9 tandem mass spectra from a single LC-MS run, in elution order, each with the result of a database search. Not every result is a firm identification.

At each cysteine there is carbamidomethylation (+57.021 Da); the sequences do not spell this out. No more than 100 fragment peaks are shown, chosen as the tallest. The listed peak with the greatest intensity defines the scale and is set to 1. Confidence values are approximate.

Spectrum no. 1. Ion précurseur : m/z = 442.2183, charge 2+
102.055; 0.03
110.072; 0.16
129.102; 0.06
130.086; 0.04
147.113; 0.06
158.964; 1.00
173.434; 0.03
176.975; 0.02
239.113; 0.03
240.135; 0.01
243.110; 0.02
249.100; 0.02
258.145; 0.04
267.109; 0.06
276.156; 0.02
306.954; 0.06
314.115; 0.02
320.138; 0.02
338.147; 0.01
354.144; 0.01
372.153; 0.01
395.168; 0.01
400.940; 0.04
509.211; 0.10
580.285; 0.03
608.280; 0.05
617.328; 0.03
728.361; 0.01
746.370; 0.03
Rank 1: HEAEEIR (30%); alternatively HEELAER (20%); alternatively HQDVQEK (20%)
Assignments (top candidate):
E immonium	102.055
H immonium	110.072
a2	239.113
b2-H2O	249.100
b2	267.109
b3-H2O	320.138
b3	338.147
y5	617.328
y6-H2O	728.361
y6	746.370

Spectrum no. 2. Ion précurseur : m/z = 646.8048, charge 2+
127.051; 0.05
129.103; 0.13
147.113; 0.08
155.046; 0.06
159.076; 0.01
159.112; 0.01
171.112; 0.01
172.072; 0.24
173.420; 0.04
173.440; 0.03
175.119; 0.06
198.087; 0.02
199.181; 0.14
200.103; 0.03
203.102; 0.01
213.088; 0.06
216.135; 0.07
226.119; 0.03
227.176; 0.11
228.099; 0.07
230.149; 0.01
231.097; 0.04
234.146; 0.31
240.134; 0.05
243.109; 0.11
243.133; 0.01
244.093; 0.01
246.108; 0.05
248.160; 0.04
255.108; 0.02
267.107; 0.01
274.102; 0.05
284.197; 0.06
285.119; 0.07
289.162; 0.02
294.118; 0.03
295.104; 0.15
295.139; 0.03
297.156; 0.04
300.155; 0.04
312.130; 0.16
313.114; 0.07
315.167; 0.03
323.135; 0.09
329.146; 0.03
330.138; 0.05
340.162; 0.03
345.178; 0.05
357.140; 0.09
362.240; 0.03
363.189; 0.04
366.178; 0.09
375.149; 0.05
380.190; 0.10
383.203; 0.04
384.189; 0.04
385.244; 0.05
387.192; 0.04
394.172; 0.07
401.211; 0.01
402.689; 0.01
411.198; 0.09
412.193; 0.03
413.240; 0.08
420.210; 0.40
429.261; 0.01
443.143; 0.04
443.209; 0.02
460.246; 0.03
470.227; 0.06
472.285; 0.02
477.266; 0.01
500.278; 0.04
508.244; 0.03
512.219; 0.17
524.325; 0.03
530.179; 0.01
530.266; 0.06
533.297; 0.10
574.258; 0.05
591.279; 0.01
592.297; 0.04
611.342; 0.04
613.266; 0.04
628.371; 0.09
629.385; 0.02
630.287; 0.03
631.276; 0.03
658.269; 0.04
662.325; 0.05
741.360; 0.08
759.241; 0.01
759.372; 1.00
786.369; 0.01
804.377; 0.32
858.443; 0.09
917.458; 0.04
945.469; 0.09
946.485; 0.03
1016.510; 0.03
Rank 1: SGTELPDDDSKK selected as M+1 (80%)
Assignments:
b2-H2O	127.051
y1-H2O	129.103
y1	147.113
b3-H2O	228.099
b3	246.108
b4-H2O	357.140
y3	362.240
b4	375.149
y7-NH3(2+)	394.172
y7(2+)	402.689
y4-NH3	460.246
b5-H2O	470.227
y4	477.266
y5	592.297
y7-H2O	786.369
y7	804.377
y8	917.458

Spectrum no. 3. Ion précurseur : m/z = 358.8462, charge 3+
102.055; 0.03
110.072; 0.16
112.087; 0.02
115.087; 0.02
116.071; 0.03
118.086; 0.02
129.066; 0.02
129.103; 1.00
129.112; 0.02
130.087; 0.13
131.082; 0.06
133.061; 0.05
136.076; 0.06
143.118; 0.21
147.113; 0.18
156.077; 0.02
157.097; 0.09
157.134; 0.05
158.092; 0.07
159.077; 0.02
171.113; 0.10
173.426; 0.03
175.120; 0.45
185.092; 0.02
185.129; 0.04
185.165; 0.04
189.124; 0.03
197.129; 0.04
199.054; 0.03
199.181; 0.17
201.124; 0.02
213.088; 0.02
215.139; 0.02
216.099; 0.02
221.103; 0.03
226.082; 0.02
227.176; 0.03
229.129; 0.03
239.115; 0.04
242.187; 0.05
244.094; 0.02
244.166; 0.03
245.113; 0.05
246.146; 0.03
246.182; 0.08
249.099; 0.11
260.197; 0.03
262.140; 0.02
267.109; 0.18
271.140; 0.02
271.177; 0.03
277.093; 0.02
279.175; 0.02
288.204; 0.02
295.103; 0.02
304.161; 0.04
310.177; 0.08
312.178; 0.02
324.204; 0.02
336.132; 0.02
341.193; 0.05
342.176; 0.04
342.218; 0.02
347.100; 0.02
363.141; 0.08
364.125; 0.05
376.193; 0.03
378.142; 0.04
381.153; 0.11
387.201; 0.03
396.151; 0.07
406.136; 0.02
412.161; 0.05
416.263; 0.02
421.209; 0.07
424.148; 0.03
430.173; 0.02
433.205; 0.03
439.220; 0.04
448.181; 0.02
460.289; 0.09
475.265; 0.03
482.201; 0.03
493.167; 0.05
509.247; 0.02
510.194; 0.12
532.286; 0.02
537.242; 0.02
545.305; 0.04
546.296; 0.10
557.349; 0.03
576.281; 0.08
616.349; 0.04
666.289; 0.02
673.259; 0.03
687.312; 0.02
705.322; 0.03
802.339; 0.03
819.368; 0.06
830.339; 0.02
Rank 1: VGVNEHEYK (99%)
Theoretical neutral mass: 1073.5142 Da; Bonds covered: 7 of 8; Peptide ends: one end was not made by the enzyme; Residues the ladder does not order: V1-G2
Assignments:
E immonium	102.055
H immonium	110.072
a2	129.103
y1-NH3	130.087
Y immonium	136.076
y1	147.113
b2	157.097
int. GVN	271.140
y2	310.177
int. NEH-H2O	363.141
int. EHE-H2O	378.142
int. NEH	381.153
int. EHE	396.151
int. HEY-H2O	412.161
y3-H2O	421.209
int. HEY	430.173
y3	439.220
int. NEHE	510.194
y4	576.281
y5-H2O	687.312
y5	705.322
y6-NH3	802.339
y6	819.368

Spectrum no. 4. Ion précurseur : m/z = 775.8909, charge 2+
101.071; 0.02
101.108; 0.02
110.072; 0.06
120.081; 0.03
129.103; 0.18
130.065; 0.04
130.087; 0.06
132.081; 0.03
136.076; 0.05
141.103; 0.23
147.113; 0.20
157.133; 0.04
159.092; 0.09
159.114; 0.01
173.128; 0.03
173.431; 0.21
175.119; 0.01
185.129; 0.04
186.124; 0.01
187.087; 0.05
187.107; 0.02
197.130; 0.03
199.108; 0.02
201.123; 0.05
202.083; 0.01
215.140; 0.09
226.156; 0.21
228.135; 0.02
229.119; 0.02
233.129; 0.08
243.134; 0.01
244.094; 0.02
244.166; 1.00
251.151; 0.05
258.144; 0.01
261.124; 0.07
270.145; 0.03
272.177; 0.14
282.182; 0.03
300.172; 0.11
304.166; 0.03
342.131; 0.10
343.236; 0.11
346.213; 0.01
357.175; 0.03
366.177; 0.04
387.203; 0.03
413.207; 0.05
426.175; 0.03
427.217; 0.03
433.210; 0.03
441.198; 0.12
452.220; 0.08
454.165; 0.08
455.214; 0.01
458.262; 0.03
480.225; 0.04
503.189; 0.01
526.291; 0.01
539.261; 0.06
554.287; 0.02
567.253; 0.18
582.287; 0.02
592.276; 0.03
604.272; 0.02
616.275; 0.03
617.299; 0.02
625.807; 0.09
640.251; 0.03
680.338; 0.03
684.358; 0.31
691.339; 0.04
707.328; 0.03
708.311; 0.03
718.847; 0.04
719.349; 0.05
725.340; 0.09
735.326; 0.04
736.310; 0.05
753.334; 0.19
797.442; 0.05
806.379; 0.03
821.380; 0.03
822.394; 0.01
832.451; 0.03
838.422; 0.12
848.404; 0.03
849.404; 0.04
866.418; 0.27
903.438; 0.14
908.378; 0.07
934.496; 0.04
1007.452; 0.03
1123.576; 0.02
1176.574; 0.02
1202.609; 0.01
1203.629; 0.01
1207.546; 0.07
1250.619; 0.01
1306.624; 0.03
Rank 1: LWSNDHLPEDVPK selected as M+1 (99%)
Theoretical neutral mass: 1548.7573 Da; Bonds covered: 10 of 12; Residues the ladder does not order: N4-D5, P8-E9
Assignments:
K immonium	101.108
H immonium	110.072
y1-H2O	129.103
y1-NH3	130.087
y1	147.113
W immonium	159.092
int. VP	197.130
int. SN	202.083
y2-H2O	226.156
y2	244.166
int. HL	251.151
a2	272.177
b2	300.172
int. PED	342.131
y3	343.236
int. DHL	366.177
b3	387.203
int. PEDV	441.198
int. LPED	455.214
y4	458.262
int. NDHL	480.225
int. WSND	503.189
y10(2+)	582.287
b10(2+)	604.272
b5	616.275
y11-NH3(2+)	617.299
y11(2+)	625.807
y6	684.358
y12(2+)	718.847
y12(2+)+i	719.349
a6	725.340
b6-H2O	735.326
b6-NH3	736.310
b6	753.334
y7	797.442
a7	838.422
b7-H2O	848.404
b7-H2O+i	849.404
b7	866.418
y8	934.496
b10	1207.546
y11	1250.619
b11	1306.624

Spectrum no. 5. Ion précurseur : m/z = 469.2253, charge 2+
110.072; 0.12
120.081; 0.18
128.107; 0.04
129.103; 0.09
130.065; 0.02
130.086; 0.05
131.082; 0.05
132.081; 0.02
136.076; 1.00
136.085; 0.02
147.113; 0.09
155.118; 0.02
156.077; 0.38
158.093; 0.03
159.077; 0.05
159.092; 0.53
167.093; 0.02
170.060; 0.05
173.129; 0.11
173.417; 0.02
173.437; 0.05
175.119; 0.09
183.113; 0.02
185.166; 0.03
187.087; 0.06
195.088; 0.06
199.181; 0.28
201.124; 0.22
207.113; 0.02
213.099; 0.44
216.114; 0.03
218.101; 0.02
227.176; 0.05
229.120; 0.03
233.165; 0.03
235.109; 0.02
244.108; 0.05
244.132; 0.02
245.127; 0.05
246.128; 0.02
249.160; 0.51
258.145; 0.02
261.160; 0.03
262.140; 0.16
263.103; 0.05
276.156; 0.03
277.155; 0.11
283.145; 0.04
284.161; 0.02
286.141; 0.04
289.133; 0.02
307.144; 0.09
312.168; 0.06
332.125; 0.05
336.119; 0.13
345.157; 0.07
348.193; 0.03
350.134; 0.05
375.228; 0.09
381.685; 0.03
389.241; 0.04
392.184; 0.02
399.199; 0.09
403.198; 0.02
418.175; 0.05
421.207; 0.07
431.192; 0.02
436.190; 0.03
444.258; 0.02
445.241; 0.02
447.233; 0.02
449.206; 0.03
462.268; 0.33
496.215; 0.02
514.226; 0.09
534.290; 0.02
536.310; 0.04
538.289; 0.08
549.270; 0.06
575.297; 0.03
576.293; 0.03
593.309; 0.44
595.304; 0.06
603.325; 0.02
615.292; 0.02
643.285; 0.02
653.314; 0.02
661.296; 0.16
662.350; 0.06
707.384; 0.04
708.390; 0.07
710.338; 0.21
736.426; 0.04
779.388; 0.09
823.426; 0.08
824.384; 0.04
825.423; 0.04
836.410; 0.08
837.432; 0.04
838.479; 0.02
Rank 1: LYFDSVGH (99%)
Theoretical neutral mass: 936.4341 Da; Bonds covered: 6 of 7; Peptide ends: one end was not made by the enzyme; Residues the ladder does not order: L1-Y2
Assignments:
H immonium	110.072
F immonium	120.081
Y immonium	136.076
y1	156.077
y2-H2O	195.088
y2	213.099
int. SVG	244.132
a2	249.160
b2	277.155
y3	312.168
int. FDS-H2O	332.125
int. FDS	350.134
y4	399.199
int. FDSV	449.206
y5-H2O	496.215
y5	514.226
y6-H2O	643.285
y6	661.296

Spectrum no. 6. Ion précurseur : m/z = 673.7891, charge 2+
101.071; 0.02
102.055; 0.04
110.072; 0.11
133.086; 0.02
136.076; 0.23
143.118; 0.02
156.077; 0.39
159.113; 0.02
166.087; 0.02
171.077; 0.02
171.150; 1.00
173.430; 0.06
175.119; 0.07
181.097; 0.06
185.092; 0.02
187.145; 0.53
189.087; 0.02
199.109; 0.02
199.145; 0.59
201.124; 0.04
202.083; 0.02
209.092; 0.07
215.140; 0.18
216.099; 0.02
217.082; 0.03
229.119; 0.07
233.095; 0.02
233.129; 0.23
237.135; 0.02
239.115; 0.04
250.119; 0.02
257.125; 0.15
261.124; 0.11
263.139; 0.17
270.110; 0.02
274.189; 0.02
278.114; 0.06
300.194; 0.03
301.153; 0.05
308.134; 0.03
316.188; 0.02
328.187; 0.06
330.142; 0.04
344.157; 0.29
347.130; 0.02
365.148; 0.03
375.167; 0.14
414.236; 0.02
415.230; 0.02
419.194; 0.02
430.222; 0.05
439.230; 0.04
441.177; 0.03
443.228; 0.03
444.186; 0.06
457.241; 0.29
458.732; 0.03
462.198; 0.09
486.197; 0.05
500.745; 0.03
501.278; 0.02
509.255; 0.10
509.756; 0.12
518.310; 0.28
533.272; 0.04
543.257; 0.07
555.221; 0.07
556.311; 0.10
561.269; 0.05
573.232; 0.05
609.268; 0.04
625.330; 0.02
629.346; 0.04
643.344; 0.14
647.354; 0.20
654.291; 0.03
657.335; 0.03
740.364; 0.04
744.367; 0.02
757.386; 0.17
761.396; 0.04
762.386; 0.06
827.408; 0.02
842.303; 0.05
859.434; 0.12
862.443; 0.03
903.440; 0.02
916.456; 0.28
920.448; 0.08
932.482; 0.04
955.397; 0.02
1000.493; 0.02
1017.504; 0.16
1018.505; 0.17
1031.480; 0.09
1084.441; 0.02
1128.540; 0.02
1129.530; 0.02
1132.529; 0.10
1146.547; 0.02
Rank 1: VHDDCSGAIEPF (40%)
Assignments:
E immonium	102.055
H immonium	110.072
y1	166.087
b2	237.135
y2	263.139
b9	955.397
b10	1084.441

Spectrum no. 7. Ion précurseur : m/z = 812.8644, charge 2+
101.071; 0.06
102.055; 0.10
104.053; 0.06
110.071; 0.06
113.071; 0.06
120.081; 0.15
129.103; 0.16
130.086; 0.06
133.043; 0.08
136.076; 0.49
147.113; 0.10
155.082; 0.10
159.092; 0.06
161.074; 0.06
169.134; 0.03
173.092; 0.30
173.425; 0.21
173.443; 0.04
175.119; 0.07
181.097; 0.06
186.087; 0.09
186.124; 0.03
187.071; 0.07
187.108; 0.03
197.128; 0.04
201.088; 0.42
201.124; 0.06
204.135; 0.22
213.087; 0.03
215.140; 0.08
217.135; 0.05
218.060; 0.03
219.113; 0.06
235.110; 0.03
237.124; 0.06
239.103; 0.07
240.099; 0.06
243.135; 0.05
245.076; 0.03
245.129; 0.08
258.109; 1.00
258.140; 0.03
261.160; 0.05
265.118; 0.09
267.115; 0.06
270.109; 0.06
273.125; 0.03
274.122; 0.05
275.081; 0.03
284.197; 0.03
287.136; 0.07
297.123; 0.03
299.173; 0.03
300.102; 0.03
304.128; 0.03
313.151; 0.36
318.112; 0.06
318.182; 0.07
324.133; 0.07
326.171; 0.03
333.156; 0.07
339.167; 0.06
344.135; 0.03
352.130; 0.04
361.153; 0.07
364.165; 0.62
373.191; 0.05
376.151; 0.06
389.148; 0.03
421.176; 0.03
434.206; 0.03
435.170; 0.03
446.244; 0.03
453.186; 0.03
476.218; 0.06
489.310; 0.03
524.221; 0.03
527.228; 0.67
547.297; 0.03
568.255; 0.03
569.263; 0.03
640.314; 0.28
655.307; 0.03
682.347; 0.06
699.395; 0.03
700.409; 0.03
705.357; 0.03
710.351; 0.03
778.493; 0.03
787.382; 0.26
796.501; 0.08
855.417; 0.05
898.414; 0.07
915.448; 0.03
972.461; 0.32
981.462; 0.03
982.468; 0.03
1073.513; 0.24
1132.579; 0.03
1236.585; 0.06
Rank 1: AEGMYTGQFLYCGK (99%)
Theoretical neutral mass: 1623.7062 Da; Bonds covered: 12 of 13; Peptide ends: one end was not made by the enzyme; Residues the ladder does not order: A1-E2
Assignments:
Q immonium	101.071
E immonium	102.055
M immonium	104.053
F immonium	120.081
y1-H2O	129.103
y1-NH3	130.086
C(cam) immonium	133.043
Y immonium	136.076
y1	147.113
a2	173.092
int. GQ	186.087
y2-H2O	186.124
int. EG	187.071
y2-NH3	187.108
b2	201.088
y2	204.135
int. CG	218.060
int. YT-CO	237.124
b3-H2O	240.099
b3	258.109
int. FL	261.160
int. YT	265.118
int. TGQ	287.136
int. EGM-H2O	300.102
int. EGM	318.112
int. GQF	333.156
a4	361.153
y3	364.165
b4	389.148
int. TGQF	434.206
int. GQFL	446.244
y4	527.228
y5	640.314
y6	787.382
y7-NH3	898.414
y7	915.448
y8	972.461
y9	1073.513
y10	1236.585

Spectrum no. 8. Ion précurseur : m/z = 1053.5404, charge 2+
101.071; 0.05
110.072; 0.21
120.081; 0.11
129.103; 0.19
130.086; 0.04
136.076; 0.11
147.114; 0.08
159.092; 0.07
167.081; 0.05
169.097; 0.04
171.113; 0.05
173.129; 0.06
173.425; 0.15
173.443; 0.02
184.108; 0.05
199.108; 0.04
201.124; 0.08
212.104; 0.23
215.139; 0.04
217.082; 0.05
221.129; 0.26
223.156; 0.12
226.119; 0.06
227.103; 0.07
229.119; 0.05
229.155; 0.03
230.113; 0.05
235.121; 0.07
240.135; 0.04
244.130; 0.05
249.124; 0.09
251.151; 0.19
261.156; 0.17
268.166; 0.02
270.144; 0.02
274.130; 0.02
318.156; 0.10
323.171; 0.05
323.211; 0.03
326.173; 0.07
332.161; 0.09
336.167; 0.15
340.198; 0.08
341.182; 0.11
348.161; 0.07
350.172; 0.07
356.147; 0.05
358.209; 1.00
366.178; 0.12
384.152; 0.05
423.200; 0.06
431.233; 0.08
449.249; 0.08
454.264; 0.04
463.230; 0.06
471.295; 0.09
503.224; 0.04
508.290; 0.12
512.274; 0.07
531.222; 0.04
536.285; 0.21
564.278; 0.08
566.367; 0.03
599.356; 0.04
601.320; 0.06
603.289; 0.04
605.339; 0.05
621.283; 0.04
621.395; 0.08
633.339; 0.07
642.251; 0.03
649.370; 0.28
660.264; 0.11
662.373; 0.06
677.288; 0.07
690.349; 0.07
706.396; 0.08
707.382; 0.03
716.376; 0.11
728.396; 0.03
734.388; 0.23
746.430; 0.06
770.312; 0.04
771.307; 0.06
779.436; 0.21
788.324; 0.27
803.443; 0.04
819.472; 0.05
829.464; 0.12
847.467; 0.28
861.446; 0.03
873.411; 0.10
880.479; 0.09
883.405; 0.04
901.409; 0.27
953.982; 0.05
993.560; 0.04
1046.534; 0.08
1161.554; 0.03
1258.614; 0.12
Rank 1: TPHLDGLLPN[Deamidated]GNFEQIPNK selected as M+1 (90%)
Theoretical neutral mass: 2104.0589 Da; Bonds covered: 14 of 18; Residues the ladder does not order: T1-P2, G6-L7, G11-F13
Assignments:
Q immonium	101.071
H immonium	110.072
F immonium	120.081
y1-H2O	129.103
y1-NH3	130.086
y1	147.114
a2	171.113
b2	199.108
y2-NH3	244.130
y2	261.156
b3-H2O	318.156
int. LPN[Deamidated]	326.173
b3	336.167
y3-H2O	340.198
y3-NH3	341.182
y3	358.209
int. HLD	366.178
int. PN[Deamidated]GN	384.152
int. HLDG	423.200
b4-H2O	431.233
b4	449.249
y4-NH3	454.264
int. PHLD	463.230
y4	471.295
int. PN[Deamidated]GNF	531.222
a5	536.285
b5	564.278
y5	599.356
b6-H2O	603.289
int. PHLDGL	633.339
int. PN[Deamidated]GNFE	660.264
b7-H2O	716.376
y6	728.396
b7	734.388
a8	819.472
b8-H2O	829.464
b8	847.467
y17(2+)	953.982
y9	1046.534
y10	1161.554
y11	1258.614

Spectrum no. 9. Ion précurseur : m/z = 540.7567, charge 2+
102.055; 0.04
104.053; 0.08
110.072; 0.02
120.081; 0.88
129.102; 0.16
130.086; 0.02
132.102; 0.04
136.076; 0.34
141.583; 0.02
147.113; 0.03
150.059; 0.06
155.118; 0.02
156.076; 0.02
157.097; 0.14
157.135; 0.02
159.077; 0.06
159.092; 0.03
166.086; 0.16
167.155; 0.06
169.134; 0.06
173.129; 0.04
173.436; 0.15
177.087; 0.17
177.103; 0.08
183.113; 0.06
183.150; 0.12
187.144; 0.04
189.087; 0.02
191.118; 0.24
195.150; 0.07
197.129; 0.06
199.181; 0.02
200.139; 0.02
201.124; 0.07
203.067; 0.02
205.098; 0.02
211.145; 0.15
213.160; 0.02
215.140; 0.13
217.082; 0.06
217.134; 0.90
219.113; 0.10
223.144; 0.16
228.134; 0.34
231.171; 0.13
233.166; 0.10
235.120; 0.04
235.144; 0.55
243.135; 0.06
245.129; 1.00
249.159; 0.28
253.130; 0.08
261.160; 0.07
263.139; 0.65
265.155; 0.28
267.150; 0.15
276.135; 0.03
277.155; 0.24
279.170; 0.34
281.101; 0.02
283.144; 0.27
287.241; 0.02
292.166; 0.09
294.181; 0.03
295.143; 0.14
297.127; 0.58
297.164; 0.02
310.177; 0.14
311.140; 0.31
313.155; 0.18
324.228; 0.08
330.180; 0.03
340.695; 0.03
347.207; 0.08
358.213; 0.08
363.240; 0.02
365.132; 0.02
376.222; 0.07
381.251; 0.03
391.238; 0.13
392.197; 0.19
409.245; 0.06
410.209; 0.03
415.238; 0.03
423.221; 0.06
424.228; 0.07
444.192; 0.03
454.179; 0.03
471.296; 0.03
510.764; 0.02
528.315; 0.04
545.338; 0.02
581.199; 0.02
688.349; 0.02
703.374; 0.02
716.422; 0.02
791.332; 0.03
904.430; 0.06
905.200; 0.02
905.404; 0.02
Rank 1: LPLFGCTDSA (70%)
Assignments:
F immonium	120.081
y2-H2O	159.077
y2	177.087
a2	183.150
b2	211.145
b3	324.228
b4	471.296
b5	528.315
b6	688.349
b8	904.430

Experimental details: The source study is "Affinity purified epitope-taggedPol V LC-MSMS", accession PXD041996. Organism of origin: Arabidopsis thaliana. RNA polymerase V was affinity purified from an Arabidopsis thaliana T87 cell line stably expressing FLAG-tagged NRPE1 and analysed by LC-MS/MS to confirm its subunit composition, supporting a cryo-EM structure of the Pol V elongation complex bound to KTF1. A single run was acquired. Anti-FLAG affinity purification of Pol V from T87 cells, anion exchange, filter-aided urea/IAA processing, trypsin digestion; C18 nanoLC 60 min gradient, Q Exactive data-dependent top 10 HCD. Sample details: strain: T87 cell line; material: cultured cells; genotype: stably expressing 3xFLAG-10xHis-NRPE1 and GFP; extract: anti-FLAG affinity purified Pol V complex; medium: JPL3 medium. Peptides were generated by digestion with trypsin. The spectra come from Q Exactive, and fragmentation was by HCD.